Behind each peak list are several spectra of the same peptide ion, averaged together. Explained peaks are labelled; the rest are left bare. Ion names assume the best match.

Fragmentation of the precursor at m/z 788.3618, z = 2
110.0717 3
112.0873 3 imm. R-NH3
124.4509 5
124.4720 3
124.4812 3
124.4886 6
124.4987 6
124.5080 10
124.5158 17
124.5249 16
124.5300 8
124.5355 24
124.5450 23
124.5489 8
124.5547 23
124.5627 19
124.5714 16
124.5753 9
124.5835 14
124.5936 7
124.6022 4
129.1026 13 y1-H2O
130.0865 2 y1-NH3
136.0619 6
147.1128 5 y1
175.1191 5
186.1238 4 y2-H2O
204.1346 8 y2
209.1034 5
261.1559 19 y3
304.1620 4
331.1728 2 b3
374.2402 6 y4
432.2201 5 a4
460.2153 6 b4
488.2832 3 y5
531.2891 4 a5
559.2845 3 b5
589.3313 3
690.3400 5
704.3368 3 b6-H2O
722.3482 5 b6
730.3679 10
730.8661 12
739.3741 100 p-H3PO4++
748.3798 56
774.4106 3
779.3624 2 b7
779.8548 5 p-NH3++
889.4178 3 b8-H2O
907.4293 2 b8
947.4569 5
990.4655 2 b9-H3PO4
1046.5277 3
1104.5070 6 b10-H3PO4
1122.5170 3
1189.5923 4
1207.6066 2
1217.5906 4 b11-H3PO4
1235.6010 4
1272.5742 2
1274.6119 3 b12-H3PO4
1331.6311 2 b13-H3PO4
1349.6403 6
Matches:
1. RSSEVYGQT[+79.9663]NIGGK (prob. 99%)
Elemental formula: C62H103N20O26P
Theoretical neutral mass: 1574.7090 Da
Intensity explained: 38%
Cleavages seen: 11 of 13
From protein: Glycerol kinase (glpK, P0A6F3)
Species: Escherichia coli
Order taken from the database: R1-S3

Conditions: organism=Escherichia coli. Note that fragmentation was by HCD.